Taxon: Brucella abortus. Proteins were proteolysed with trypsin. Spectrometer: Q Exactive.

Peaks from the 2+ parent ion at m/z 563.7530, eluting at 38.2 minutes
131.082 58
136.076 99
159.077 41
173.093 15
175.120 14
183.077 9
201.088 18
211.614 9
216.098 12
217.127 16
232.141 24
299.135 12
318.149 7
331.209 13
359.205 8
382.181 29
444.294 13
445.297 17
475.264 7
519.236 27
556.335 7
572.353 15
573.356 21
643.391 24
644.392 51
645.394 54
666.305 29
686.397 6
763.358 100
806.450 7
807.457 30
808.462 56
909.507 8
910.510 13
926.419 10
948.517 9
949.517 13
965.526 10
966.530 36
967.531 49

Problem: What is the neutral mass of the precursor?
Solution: 1125.491 Da = 2 × (m/z − 1.00728).

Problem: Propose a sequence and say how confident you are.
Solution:
* EAYPFC[+57.0215]SPR	secure

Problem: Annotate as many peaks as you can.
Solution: Y immonium = 136.076 | a2 = 173.093 | y1 = 175.120 | b2-H2O = 183.077 | b2 = 201.088 | y3 = 359.205 | y6++ = 382.181 | y4 = 519.236 | y5 = 666.305 | y6 = 763.358 | y7 = 926.419

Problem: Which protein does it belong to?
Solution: DNA gyrase inhibitor YacG (yacG, Q2YPC3), residues 20 to 28.